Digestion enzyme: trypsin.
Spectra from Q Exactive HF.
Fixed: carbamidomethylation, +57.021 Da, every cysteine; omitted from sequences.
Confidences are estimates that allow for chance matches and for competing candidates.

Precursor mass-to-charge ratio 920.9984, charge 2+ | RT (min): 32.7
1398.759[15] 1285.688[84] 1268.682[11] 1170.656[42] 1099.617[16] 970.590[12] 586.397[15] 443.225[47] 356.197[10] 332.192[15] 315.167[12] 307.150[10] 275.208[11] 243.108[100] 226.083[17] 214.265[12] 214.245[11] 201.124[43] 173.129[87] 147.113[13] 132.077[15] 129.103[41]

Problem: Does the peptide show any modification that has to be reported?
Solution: No, none.

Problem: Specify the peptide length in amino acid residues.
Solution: Number of residues: 16.

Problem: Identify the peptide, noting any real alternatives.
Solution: SLNQIDAENNRPTLKK
Estimated probability: 99%

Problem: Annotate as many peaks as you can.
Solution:
129.10: y1-H2O
147.11: y1
173.13: a2
201.12: b2
243.11: int NQ
275.21: y2
315.17: b3
443.23: b4
586.40: y5
970.59: y8
1099.62: y9
1170.66: y10
1268.68: y11-NH3
1285.69: y11
1398.76: y12

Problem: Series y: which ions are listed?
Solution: y1, y2, y5, y8, y9, y10, y11 and y12.

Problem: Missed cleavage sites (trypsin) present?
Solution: n = 1; after K15.